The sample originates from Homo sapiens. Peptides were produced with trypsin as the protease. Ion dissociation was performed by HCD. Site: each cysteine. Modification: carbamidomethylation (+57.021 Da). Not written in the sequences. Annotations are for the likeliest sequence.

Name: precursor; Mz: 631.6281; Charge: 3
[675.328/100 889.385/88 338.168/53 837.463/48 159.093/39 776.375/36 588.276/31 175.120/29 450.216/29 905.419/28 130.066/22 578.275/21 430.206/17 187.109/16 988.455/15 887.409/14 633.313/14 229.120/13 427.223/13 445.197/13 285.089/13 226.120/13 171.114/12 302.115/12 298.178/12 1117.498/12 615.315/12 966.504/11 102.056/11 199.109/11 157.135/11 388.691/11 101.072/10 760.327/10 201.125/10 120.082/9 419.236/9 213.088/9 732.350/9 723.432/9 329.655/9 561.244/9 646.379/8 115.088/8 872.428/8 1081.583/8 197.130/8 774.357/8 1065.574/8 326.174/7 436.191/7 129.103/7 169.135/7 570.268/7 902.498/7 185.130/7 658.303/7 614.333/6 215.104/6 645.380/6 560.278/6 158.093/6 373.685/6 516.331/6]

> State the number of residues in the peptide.
17 residues.

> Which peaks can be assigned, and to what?
175.120: y1 +R | 450.216: y4 +GSM | 578.275: y5 +Q | 675.328: y6 +P | 338.168: y6++ | 776.375: y7 +T | 388.691: y7++ | 905.419: y8 +E | 158.093: b3++ +ARS | 430.206: b4 +D | 588.276: b6 +GT | 774.357: b7 +W | 889.385: b8 +D | 445.197: b8++ | 988.455: b9 +V | 1117.498: b10 +E | 658.303: b12++ +TP | 561.244: y5-NH3 | 329.655: y6-NH3++ | 887.409: y8-H2O | 570.268: b6-H2O | 436.191: b8-H2O++ | 560.278: a6 | 171.114: internal TP-CO | 187.109: internal DV-CO | 199.109: internal TP | 201.125: internal VE-CO | 215.104: internal DV | 226.120: internal PQ | 229.120: internal VE | 302.115: internal WD | 427.223: internal VETP | 101.072: imm(Q) | 102.056: imm(E) | 159.093: imm(W)

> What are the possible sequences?
ARSDGTWDVETPQGSMR 99%

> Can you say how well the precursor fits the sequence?
The calculated value is m/z 631.6234, and the resulting error is +7.5 ppm.

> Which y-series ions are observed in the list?
y1, y4, y5, y6, y7 and y8.